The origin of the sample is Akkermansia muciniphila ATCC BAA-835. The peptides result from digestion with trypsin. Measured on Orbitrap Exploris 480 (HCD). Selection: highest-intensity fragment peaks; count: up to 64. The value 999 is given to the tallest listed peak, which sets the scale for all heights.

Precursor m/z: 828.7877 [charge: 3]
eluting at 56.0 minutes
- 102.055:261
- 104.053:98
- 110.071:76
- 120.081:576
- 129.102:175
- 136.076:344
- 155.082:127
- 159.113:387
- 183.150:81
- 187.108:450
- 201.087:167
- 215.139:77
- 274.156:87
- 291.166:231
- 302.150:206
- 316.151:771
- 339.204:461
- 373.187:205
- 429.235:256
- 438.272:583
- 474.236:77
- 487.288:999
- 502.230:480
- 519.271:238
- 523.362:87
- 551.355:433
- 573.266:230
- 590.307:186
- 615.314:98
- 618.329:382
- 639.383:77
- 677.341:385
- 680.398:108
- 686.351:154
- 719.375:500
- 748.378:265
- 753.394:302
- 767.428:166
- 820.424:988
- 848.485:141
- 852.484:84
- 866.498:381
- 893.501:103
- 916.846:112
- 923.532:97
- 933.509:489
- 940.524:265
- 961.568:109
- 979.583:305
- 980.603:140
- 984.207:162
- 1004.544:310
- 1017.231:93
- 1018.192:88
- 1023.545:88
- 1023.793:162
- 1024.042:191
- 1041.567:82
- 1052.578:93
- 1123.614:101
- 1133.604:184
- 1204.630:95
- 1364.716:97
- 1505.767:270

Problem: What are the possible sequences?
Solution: SVELPLQVIPGFAEALTTMPVGSK
How sure: 0.99
Other candidates: nothing close

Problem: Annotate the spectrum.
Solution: 102.055 is Imm-E | 104.053 is Imm-M | 120.081 is Imm-F | 129.102 is y1-18 | 155.082 is int. PG | 159.113 is a2 | 187.108 is b2 | 201.087 is int. AE | 215.139 is int. LT | 291.166 is y3 | 302.150 is int. PGF | 316.151 is b3 | 339.204 is int. PLQ | 373.187 is int. PGFA | 429.235 is b4 | 438.272 is int. PLQV | 487.288 is y5 | 502.230 is int. PGFAE | 551.355 is int. PLQVI | 573.266 is int. PGFAEA | 618.329 is y6 | 719.375 is y7 | 753.394 is y15^2 | 767.428 is b7 | 820.424 is y8 | 848.485 is b8-18 | 866.498 is b8 | 933.509 is y9 | 961.568 is b9-18 | 979.583 is b9 | 1004.544 is y10 | 1204.630 is y12 | 1505.767 is y15

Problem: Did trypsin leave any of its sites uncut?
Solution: Zero missed sites.

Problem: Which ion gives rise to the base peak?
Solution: The peak at m/z 487.288 comes from y5, that is, the last 5 residues (PVGSK), charge 1+.